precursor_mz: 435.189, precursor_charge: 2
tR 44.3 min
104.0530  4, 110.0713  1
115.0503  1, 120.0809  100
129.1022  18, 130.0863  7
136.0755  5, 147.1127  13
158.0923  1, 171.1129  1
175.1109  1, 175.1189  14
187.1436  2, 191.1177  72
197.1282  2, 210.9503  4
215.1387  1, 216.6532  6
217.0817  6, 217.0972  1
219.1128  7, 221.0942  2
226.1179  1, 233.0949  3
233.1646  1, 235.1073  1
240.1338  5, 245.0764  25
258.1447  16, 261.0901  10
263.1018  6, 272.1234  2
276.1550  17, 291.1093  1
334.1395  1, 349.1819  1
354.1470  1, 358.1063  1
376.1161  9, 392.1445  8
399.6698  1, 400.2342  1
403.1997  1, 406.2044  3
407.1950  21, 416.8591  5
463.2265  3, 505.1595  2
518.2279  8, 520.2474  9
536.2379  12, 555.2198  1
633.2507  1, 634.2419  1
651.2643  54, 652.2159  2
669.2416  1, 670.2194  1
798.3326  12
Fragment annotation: 147.11 -> y1 +K; 276.16 -> y2 +E; 407.20 -> y3 +M; 536.24 -> y4 +E; 651.26 -> y5 +D; 798.33 -> y6 +F; 399.67 -> y6^2+; 219.11 -> b2 +AF; 334.14 -> b3 +D; 129.10 -> y1-H2O; 130.09 -> y1-NH3; 258.14 -> y2-H2O; 518.23 -> y4-H2O; 633.25 -> y5-H2O; 634.24 -> y5-NH3; 191.12 -> a2; 217.08 -> int(DE-CO); 233.09 -> int(EM-CO); 235.11 -> int(FD-CO); 245.08 -> int(DE); 261.09 -> int(EM); 263.10 -> int(FD); 358.11 -> int(DEM-H2O); 376.12 -> int(DEM); 392.14 -> int(FDE); 505.16 -> int(DEME); 104.05 -> imm. M; 120.08 -> imm. F
Candidate peptides:
  AFDEMEK, almost certain
PTMs: none | Theoretical neutral mass: 868.3637 Da | Backbone bonds with an ion: 6 of 6 | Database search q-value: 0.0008 | Source protein: Periplasmic nitrate reductase (napA, B9L8L4) | Protein positions: 125-131

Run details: Derived from Nautilia sp. PV-1. Conditions of this sample: strain: PV-1; material: cells; genome: NZ_CP026530. Protease used: trypsin. The instrument was Q Exactive HF.